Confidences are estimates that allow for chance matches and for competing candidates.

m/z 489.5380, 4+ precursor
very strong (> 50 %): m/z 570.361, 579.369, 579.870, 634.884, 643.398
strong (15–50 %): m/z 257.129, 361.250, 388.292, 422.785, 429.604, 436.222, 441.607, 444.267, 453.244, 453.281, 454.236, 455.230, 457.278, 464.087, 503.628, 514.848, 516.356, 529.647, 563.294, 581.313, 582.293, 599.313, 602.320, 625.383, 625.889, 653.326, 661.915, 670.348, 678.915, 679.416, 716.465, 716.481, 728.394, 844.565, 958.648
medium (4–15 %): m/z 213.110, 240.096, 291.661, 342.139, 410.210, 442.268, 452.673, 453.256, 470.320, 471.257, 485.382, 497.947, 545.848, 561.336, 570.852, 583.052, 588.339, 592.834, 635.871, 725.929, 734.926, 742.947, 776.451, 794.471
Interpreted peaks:
388.292: y3
516.356: y5
716.465: y7
844.565: y8
422.785: y8^2
514.848: y10^2
579.369: y11^2
643.398: y12^2
678.915: y13^2
742.947: y14^2
257.129: b2
471.257: b4
599.313: b5
670.348: b6
470.320: y9-H2O^2
570.361: y11-H2O^2
570.852: y11-NH3^2
634.884: y12-NH3^2
240.096: b2-NH3
453.244: b4-H2O
454.236: b4-NH3
581.313: b5-H2O
582.293: b5-NH3
653.326: b6-NH3
442.268: int(EALK)
579.870: y11^2 13C
679.416: y13^2 13C
Call: QQLTQAQEALKSLGALKK, probability 99%
Molecular formula: C85H151N25O27; Monoisotopic mass: 1954.1211 Da; Error: +0.9 ppm; Backbone bonds with an ion: 10 of 17; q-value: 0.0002; Protein: Transducin beta-like protein 2 (Tbl2, Q9R099); Position in protein: 425-442; Taxon: Mus musculus; Neutral mass: 1954.123 Da

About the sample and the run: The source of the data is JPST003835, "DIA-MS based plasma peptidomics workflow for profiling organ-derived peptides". Sampled organism(s): Mus musculus. Experimental condition: material: liver; extract: endogenous peptide extract. These are peptides measured without any protease digest. Source instrument: timsTOF HT.